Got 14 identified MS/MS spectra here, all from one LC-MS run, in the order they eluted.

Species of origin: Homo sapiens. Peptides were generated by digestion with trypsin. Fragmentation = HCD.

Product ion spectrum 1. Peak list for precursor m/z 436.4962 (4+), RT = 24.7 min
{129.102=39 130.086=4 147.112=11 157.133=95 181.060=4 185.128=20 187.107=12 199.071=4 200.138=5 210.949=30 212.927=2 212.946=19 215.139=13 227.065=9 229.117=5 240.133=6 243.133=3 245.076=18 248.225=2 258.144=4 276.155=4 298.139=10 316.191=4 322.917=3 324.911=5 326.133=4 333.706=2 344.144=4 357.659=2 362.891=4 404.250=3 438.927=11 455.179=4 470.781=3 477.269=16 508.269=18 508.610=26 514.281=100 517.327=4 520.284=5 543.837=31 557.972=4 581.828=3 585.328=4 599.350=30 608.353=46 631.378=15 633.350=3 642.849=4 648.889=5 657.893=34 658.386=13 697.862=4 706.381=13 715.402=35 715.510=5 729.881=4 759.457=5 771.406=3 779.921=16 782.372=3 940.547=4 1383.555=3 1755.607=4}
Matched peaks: 147.112 y1 +K, 276.155 y2 +E, 404.250 y3 +K, 517.327 y4 +L, 631.378 y5 +N, 316.191 y5²⁺, 759.457 y6 +K, 543.837 y9²⁺ +AKQ, 362.891 y9³⁺, 608.353 y10²⁺ +E, 657.893 y11²⁺ +V, 438.927 y11³⁺, 715.402 y12²⁺ +D, 477.269 y12³⁺, 779.921 y13²⁺ +E, 520.284 y13³⁺, 557.972 y14³⁺ +L, 185.128 b2 +AL, 129.102 y1-H2O, 130.086 y1-NH3, 258.144 y2-H2O, 599.350 y10-H2O²⁺, 648.889 y11-H2O²⁺, 771.406 y13-NH3²⁺, 157.133 a2, 200.138 internal-AK, 215.139 internal-LE-CO, 227.065 internal-ED-H2O, 229.117 internal-VE, 243.133 internal-LE, 245.076 internal-ED, 326.133 internal-EDV-H2O, 344.144 internal-EDV
Candidate peptides:
1. ALEDVEAKQKNLKEK (prob. 99%)
Mass error: -1.0 ppm
Precursor neutral mass: 1741.956 Da

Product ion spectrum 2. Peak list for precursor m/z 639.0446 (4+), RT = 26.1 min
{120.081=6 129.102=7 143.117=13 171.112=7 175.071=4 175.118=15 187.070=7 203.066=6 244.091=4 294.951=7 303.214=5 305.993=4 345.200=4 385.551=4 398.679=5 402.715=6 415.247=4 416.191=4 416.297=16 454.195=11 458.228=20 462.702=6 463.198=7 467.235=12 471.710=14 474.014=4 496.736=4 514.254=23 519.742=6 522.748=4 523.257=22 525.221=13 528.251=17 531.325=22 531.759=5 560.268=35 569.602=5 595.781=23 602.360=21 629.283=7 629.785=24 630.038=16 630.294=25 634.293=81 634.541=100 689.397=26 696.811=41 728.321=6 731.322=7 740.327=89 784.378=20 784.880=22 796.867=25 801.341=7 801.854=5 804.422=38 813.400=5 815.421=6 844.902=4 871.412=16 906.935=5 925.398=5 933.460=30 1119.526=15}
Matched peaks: 175.118 y1 +R, 303.214 y2 +K, 416.297 y3 +L, 531.325 y4 +D, 602.360 y5 +A, 689.397 y6 +S, 345.200 y6²⁺, 804.422 y7 +D, 402.715 y7²⁺, 933.460 y8 +E, 467.235 y8²⁺, 531.759 y9²⁺ +E, 1119.526 y10 +G, 560.268 y10²⁺, 595.781 y11²⁺ +A, 696.811 y13²⁺ +DS, 740.327 y14²⁺ +S, 796.867 y15²⁺ +L, 416.191 b7²⁺, 458.228 y8-H2O²⁺, 522.748 y9-H2O²⁺, 630.294 y12-H2O²⁺, 731.322 y14-H2O²⁺, 471.710 b8-H2O²⁺, 528.251 b9-H2O²⁺, 629.283 b11-H2O²⁺, 629.785 b11-NH3²⁺, 801.341 b15-H2O²⁺, 801.854 b15-NH3²⁺, 634.293 parent-H2O⁴⁺, 634.541 parent-NH3⁴⁺, 175.071 internal-DS-CO, 187.070 internal-GE, 203.066 internal-DS, 244.091 internal-NE
Candidate peptides:
1. EEKKDSNELSDSAGEEDSADLKR as its M+1 isotope (prob. 90%)
Precursor neutral mass: 2552.149 Da (M+1 peak)

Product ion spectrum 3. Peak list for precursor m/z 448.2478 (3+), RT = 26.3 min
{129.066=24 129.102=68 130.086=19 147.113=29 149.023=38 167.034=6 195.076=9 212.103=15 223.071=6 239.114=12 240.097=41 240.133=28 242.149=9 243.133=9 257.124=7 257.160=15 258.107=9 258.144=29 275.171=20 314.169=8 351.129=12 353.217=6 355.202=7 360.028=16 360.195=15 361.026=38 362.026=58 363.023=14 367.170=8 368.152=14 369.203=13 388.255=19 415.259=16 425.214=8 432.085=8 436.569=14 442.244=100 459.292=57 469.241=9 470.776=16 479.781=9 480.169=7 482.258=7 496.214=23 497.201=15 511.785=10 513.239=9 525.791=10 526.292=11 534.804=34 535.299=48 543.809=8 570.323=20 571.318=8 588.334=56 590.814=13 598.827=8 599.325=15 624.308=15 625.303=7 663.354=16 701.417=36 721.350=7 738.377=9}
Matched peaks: 147.113 y1 +K, 275.171 y2 +Q, 388.255 y3 +L, 459.292 y4 +A, 588.334 y5 +E, 701.417 y6 +L, 415.259 y7²⁺ +K, 479.781 y8²⁺ +E, 543.809 y9²⁺ +Q, 257.124 b2 +QQ, 129.102 y1-H2O, 130.086 y1-NH3, 257.160 y2-H2O, 258.144 y2-NH3, 570.323 y5-H2O, 470.776 y8-H2O²⁺, 534.804 y9-H2O²⁺, 535.299 y9-NH3²⁺, 599.325 y10-NH3²⁺, 239.114 b2-H2O, 240.097 b2-NH3, 367.170 b3-H2O, 368.152 b3-NH3, 496.214 b4-H2O, 497.201 b4-NH3, 624.308 b5-H2O, 738.377 b6-NH3, 369.203 b6-H2O²⁺, 469.241 b8-H2O²⁺, 442.244 parent-H2O³⁺, 242.149 internal-LQ, 243.133 internal-LE, 258.107 internal-QE, 314.169 internal-LEA
Candidate peptides:
1. QQQEKLEALQK (prob. 99%)
Mass error: -2.7 ppm
Precursor neutral mass: 1341.722 Da

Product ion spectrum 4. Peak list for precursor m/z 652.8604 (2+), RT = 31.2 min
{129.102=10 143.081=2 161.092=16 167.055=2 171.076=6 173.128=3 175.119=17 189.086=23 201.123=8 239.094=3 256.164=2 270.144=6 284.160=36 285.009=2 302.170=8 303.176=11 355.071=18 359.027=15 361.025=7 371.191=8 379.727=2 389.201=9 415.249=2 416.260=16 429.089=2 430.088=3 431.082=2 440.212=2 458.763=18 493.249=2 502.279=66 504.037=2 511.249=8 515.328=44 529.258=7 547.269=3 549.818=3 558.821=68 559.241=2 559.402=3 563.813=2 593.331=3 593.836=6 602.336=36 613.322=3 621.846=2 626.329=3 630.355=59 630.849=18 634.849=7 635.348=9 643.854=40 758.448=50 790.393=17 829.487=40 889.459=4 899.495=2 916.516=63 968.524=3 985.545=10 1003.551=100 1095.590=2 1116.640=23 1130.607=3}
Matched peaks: 175.119 y1 +R, 303.176 y2 +Q, 416.260 y3 +L, 515.328 y4 +V, 630.355 y5 +D, 758.448 y6 +K, 379.727 y6²⁺, 829.487 y7 +A, 415.249 y7²⁺, 916.516 y8 +S, 458.763 y8²⁺, 1003.551 y9 +S, 502.279 y9²⁺, 1116.640 y10 +L, 558.821 y10²⁺, 602.336 y11²⁺ +S, 189.086 b2 +TS, 302.170 b3 +L, 389.201 b4 +S, 547.269 b6 +SA, 790.393 b8 +KD, 889.459 b9 +V, 1130.607 b11 +LQ, 899.495 y8-NH3, 985.545 y9-H2O, 549.818 y10-H2O²⁺, 593.331 y11-H2O²⁺, 171.076 b2-H2O, 284.160 b3-H2O, 371.191 b4-H2O, 529.258 b6-H2O, 161.092 a2, 643.854 parent-H2O²⁺, 173.128 internal-SL-CO, 201.123 internal-SL
Candidate peptides:
1. TSLSSAKDVLQR (prob. 99%)
Mass error: -2.6 ppm
Precursor neutral mass: 1303.706 Da

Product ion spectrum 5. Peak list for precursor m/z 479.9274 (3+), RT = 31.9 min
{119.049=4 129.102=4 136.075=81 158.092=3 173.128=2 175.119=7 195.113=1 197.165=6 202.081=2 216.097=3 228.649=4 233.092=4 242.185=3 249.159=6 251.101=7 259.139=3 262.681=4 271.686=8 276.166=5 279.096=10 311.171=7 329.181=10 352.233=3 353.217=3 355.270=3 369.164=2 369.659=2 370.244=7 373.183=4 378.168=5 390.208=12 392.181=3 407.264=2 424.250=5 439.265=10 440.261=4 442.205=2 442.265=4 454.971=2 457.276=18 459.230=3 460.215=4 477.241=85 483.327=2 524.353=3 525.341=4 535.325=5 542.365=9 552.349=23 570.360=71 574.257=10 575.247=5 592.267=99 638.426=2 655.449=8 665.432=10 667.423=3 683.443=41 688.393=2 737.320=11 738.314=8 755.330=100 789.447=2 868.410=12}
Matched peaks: 175.119 y1 +R, 276.166 y2 +T, 390.208 y3 +N, 477.241 y4 +S, 592.267 y5 +D, 755.330 y6 +Y, 378.168 y6²⁺, 868.410 y7 +I, 242.185 b2 +KL, 370.244 b3 +Q, 457.276 b4 +S, 570.360 b5 +I, 683.443 b6 +I, 158.092 y1-NH3, 259.139 y2-NH3, 373.183 y3-NH3, 459.230 y4-H2O, 460.215 y4-NH3, 574.257 y5-H2O, 737.320 y6-H2O, 369.164 y6-H2O²⁺, 369.659 y6-NH3²⁺, 352.233 b3-H2O, 353.217 b3-NH3, 439.265 b4-H2O, 552.349 b5-H2O, 665.432 b6-H2O, 542.365 a5, 655.449 a6, 202.081 internal-SN, 216.097 internal-QS, 251.101 internal-YD-CO, 279.096 internal-YD, 311.171 internal-LQS-H2O, 329.181 internal-LQS, 392.181 internal-IYD, 442.265 internal-LQSI, 136.075 immonium Y
Candidate peptides:
1. KLQSIIYDSNTR (prob. 99%)
Mass error: -1.4 ppm
Precursor neutral mass: 1436.760 Da

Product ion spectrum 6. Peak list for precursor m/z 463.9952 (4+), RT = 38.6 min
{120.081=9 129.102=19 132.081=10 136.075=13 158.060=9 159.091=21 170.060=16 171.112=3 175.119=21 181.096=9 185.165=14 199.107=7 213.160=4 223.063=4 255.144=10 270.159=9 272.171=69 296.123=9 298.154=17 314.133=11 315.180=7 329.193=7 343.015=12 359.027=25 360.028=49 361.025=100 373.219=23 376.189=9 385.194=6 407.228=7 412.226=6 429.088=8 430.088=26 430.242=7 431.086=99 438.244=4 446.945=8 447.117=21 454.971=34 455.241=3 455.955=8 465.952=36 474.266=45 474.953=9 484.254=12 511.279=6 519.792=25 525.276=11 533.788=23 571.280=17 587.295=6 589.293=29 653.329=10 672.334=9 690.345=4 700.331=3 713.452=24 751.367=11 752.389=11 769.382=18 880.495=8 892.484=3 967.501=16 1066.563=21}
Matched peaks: 175.119 y1 +R, 272.171 y2 +P, 373.219 y3 +T, 474.266 y4 +T, 589.293 y5 +D, 690.345 y6 +T, 315.180 b2 +WK, 967.501 b7, 484.254 b7²⁺, 1066.563 b8 +V, 533.788 b8²⁺, 255.144 y2-NH3, 571.280 y5-H2O, 672.334 y6-H2O, 769.382 y7-H2O, 385.194 y7-H2O²⁺, 298.154 b2-NH3, 296.123 internal-PTD-H2O, 314.133 internal-PTD, 120.081 immonium F, 136.075 immonium Y, 159.091 immonium W
Candidate peptides:
1. WKVKFDYVPTDTTPR (prob. 99%)
Mass error: -0.1 ppm
Precursor neutral mass: 1851.952 Da

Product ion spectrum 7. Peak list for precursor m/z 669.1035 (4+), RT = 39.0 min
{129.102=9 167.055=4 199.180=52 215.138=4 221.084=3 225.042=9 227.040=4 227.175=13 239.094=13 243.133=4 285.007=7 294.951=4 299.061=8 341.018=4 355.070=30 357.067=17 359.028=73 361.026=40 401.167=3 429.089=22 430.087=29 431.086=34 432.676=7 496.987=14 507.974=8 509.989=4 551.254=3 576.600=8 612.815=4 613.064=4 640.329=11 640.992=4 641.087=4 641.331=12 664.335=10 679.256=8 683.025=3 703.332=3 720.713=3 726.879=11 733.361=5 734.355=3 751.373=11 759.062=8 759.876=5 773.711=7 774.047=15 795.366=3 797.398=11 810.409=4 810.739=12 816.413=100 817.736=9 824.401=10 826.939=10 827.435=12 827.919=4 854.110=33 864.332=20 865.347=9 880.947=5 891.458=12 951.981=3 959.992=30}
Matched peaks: 726.879 y13²⁺, 826.939 y15²⁺ +SL, 891.458 y16²⁺ +E, 959.992 y17²⁺ +H, 640.329 y17³⁺, 683.025 y18³⁺ +K, 720.713 y19³⁺ +L, 759.062 y20³⁺ +D, 797.398 y21³⁺ +D, 816.413 y22³⁺ +G, 854.110 y23³⁺ +L, 227.175 b2 +LL, 129.102 y1-H2O, 199.180 a2, 401.167 internal-LGDD, 827.435 y15²⁺ isotope
Candidate peptides:
1. LLGDDLKHESLSSFELSASRRGQK (prob. 90%)
Mass error: -1.2 ppm
Precursor neutral mass: 2672.385 Da

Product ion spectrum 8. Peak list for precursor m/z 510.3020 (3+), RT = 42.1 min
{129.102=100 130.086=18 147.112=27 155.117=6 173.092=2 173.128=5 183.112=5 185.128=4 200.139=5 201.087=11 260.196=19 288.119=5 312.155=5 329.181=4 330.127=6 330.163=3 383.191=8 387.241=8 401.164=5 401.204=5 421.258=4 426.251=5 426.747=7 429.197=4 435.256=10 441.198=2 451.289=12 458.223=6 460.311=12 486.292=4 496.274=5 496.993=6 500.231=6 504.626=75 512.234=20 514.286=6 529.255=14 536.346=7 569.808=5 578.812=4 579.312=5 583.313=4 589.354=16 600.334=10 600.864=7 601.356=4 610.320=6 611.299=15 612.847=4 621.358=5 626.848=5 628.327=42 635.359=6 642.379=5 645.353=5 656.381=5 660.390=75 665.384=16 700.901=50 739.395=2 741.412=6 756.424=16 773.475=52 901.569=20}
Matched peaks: 147.112 y1 +K, 260.196 y2 +L, 460.311 y4 +SI, 589.354 y5 +E, 660.390 y6 +A, 773.475 y7 +I, 387.241 y7²⁺, 901.569 y8 +K, 451.289 y8²⁺, 536.346 y10²⁺ +AV, 600.864 y11²⁺ +E, 665.384 y12²⁺ +E, 700.901 y13²⁺ +A, 200.139 b2 +KA, 329.181 b3 +E, 458.223 b4 +E, 529.255 b5 +A, 628.327 b6 +V, 756.424 b7 +K, 435.256 b8²⁺ +I, 578.812 b11²⁺ +AES, 635.359 b12²⁺ +I, 129.102 y1-H2O, 130.086 y1-NH3, 642.379 y6-H2O, 656.381 y12-H2O²⁺, 183.112 b2-NH3, 312.155 b3-NH3, 441.198 b4-NH3, 512.234 b5-NH3, 610.320 b6-H2O, 611.299 b6-NH3, 739.395 b7-NH3, 426.251 b8-H2O²⁺, 426.747 b8-NH3²⁺, 569.808 b11-H2O²⁺, 600.334 a6, 504.626 parent-NH3³⁺, 173.092 internal-AE-CO, 185.128 internal-IA, 201.087 internal-AE, 288.119 internal-AES, 330.127 internal-AEE, 330.163 internal-ESI, 401.164 internal-AEEA, 401.204 internal-IAES, 429.197 internal-EEAV, 579.312 b11²⁺ isotope
Candidate peptides:
1. KAEEAVKIAESILK (prob. 99%)
Mass error: -2.0 ppm
Precursor neutral mass: 1527.884 Da

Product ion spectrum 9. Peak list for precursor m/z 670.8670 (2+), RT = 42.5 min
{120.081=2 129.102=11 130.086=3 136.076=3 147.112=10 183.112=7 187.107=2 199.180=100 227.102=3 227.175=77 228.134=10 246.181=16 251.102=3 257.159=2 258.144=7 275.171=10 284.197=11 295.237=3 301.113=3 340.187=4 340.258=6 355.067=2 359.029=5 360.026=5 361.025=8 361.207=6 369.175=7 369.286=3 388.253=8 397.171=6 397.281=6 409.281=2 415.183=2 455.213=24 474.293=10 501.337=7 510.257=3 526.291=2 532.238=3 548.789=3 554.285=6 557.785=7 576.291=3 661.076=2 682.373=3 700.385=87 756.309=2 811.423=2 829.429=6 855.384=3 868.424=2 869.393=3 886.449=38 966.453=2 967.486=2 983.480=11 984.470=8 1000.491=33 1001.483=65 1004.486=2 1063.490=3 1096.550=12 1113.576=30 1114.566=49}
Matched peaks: 147.112 y1 +K, 246.181 y2 +V, 361.207 y3 +D, 474.293 y4 +L, 700.385 y6 +PE, 829.429 y7 +E, 886.449 y8 +G, 1001.483 y9 +N(deam), 1114.566 y10 +L, 557.785 y10²⁺, 227.175 b2 +LL, 340.258 b3 +L, 129.102 y1-H2O, 130.086 y1-NH3, 682.373 y6-H2O, 811.423 y7-H2O, 1096.550 y10-H2O, 199.180 a2, 227.102 internal-EP, 340.187 internal-PEL, 415.183 internal-LN(deam)GE, 455.213 internal-PELD, 554.285 internal-PELDV
Candidate peptides:
1. LLLN(deam)GEPELDVK (prob. 99%)
Mass error: -3.0 ppm
Precursor neutral mass: 1339.719 Da

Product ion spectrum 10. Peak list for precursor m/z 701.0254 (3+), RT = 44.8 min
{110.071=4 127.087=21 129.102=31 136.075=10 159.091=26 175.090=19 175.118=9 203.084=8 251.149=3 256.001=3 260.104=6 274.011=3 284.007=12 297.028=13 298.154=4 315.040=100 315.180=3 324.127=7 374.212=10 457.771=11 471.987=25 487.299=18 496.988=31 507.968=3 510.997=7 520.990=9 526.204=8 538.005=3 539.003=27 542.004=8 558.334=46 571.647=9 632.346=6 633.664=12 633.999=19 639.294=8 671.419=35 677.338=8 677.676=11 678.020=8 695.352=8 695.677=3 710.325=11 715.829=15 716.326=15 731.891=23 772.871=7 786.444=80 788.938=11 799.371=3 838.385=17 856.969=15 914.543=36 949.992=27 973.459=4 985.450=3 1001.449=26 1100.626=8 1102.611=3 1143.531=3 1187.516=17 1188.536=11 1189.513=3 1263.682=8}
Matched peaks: 175.118 y1 +R, 374.212 y3 +AQ, 487.299 y4 +I, 558.334 y5 +A, 671.419 y6 +I, 786.444 y7 +D, 914.543 y8 +K, 457.771 y8²⁺, 1100.626 y9 +W, 1263.682 y10 +Y, 632.346 y10²⁺, 731.891 y12²⁺ +AQ, 856.969 y14²⁺ +HL, 949.992 y16²⁺ +GE, 633.664 y16³⁺, 203.084 b2 +AM, 260.104 b3 +G, 526.204 b5 +EH, 639.294 b6 +L, 710.325 b7 +A, 838.385 b8 +Q, 1001.449 b9 +Y, 1187.516 b10 +W, 715.829 b12²⁺ +KD, 799.371 b14-NH3²⁺, 175.090 a2, 973.459 a9, 695.352 parent-NH3³⁺, 251.149 internal-HL, 315.180 internal-WK, 324.127 internal-GEH, 110.071 immonium H, 136.075 immonium Y, 159.091 immonium W, 633.999 y16³⁺ isotope, 716.326 b12²⁺ isotope
Candidate peptides:
1. AMGEHLAQYWKDIAIAQR (prob. 99%)
Mass error: -1.5 ppm
Precursor neutral mass: 2100.054 Da

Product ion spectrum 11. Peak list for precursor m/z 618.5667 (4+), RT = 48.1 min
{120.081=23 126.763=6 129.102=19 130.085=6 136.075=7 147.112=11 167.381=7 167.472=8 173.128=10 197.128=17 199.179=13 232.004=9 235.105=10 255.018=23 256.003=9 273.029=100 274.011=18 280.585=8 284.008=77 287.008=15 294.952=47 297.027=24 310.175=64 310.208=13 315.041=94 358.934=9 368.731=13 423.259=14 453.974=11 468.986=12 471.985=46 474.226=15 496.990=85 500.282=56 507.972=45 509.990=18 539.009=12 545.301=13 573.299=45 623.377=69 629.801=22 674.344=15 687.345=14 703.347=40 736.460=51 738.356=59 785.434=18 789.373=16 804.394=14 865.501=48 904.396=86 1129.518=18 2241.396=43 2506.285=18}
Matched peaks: 147.112 y1 +K, 310.175 y2 +Y, 423.259 y3 +I, 623.377 y5 +SI, 736.460 y6 +L, 368.731 y6²⁺, 865.501 y7 +E, 474.226 b4, 573.299 b5 +V, 674.344 b6 +T, 789.373 b7 +D, 904.396 b8 +D, 1129.518 b10 +PQ, 738.356 b13²⁺ +KFA, 129.102 y1-H2O, 130.085 y1-NH3, 545.301 a5, 120.081 immonium F, 136.075 immonium Y
Candidate peptides:
1. TRESVTDDPQKFAMELSIIYK (prob. 99%)
Mass error: -1.5 ppm
Precursor neutral mass: 2470.238 Da

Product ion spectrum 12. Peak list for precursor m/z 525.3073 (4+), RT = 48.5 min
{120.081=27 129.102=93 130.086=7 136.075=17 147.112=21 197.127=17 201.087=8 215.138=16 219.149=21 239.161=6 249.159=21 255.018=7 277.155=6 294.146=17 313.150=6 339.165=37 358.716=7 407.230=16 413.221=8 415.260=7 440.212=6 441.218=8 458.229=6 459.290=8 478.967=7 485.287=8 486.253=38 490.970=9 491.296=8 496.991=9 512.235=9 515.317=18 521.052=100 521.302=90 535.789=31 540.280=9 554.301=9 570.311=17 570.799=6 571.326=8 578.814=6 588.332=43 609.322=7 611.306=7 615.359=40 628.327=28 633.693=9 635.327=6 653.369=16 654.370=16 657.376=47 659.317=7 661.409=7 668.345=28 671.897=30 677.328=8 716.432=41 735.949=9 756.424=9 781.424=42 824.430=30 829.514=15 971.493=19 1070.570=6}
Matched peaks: 147.112 y1 +K, 459.290 y4 +AQI, 588.332 y5 +E, 716.432 y6 +K, 358.716 y6²⁺, 829.514 y7 +L, 415.260 y7²⁺, 515.317 y9²⁺ +SI, 615.359 y11²⁺ +AE, 671.897 y12²⁺ +I, 735.949 y13²⁺ +K, 490.970 y13³⁺, 633.693 y17³⁺, 657.376 y18³⁺ +A, 458.229 b4, 628.327 b6 +AV, 756.424 b7 +K, 578.814 b11²⁺, 129.102 y1-H2O, 130.086 y1-NH3, 571.326 y10-NH3²⁺, 440.212 b4-H2O, 512.235 b5-NH3, 611.306 b6-NH3, 521.052 parent-NH3⁴⁺, 201.087 internal-AE, 521.302 parent-NH3⁴⁺ isotope
Candidate peptides:
1. KAEEAVKIAESILKEAQIK (prob. 99%)
Mass error: -2.1 ppm
Precursor neutral mass: 2097.200 Da

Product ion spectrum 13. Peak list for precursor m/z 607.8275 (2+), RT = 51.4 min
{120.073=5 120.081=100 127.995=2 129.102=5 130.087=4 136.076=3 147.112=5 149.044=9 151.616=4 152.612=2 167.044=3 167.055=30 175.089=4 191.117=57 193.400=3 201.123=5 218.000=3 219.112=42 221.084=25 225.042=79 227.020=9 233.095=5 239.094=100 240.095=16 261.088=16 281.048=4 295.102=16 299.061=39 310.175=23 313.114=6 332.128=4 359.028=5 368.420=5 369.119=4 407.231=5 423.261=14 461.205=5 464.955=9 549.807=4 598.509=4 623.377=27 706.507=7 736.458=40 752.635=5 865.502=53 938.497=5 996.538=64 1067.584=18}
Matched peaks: 147.112 y1 +K, 310.175 y2 +Y, 423.261 y3 +I, 623.377 y5 +SI, 736.458 y6 +L, 865.502 y7 +E, 996.538 y8 +M, 1067.584 y9 +A, 219.112 b2 +FA, 129.102 y1-H2O, 130.087 y1-NH3, 191.117 a2, 201.123 internal-LS, 233.095 internal-ME-CO, 261.088 internal-ME, 332.128 internal-AME, 461.205 internal-MELS, 120.081 immonium F, 136.076 immonium Y
Candidate peptides:
1. FAMELSIIYK (prob. 99%)
Mass error: -1.0 ppm
Precursor neutral mass: 1213.640 Da

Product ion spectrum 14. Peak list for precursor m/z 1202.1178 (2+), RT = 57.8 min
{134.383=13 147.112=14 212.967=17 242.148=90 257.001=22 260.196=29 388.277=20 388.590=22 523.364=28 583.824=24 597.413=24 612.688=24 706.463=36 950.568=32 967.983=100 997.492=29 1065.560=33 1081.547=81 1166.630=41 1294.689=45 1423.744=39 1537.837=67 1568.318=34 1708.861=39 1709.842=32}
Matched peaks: 147.112 y1 +K, 260.196 y2 +L, 950.568 y8, 1166.630 y10 +TD, 1294.689 y11 +Q, 1423.744 y12 +E, 1708.861 y15 +GDL, 967.983 y17²⁺ +PE, 1081.547 y20²⁺ +LGG, 242.148 b2 +LQ
Candidate peptides:
1. LQLGGPEGDLEQTDTYLEALLK (prob. 90%)
Mass error: -0.3 ppm
Precursor neutral mass: 2402.221 Da